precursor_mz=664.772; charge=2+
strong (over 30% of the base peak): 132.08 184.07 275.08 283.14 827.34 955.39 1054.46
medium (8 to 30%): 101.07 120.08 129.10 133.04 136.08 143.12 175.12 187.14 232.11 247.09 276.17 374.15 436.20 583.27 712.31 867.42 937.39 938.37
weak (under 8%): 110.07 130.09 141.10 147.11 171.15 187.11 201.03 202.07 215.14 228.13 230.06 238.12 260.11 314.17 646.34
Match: [Carbamidomethyl]-GC[Carbamidomethyl]VQDEFC[Carbamidomethyl]TR [probable, 85%]; or another sequence or form [outside chance, 15%]
PTMs: carbamidomethylation on the N-terminus, carbamidomethylation on C2 and carbamidomethylation on C8
Molecular formula: C52H81N17O20S2
Observed mass: 1327.529 Da
Stretches of unproven order: G1-C2
Peak identities:
* 175.12 = y1
* 276.17 = y2
* 436.20 = y3
* 583.27 = y4
* 712.31 = y5
* 827.34 = y6
* 955.39 = y7
* 1054.46 = y8
* 275.08 = b2
* 374.15 = b3
* 937.39 = y7-H2O
* 938.37 = y7-NH3
* 247.09 = a2
* 228.13 = internal-VQ
* 232.11 = internal-C[Carbamidomethyl]V-CO
* 260.11 = internal-C[Carbamidomethyl]V
* 101.07 = imm Q
* 120.08 = imm F
* 133.04 = imm C(cam)

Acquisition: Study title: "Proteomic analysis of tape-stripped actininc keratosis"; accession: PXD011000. The sample was taken from Homo sapiens. Sample conditions: material: skin stratum corneum (tape strip); clinical group: actinic keratosis lesion. The protease used was trypsin. Mass spectrometer: Q Exactive. Fragmentation method: HCD.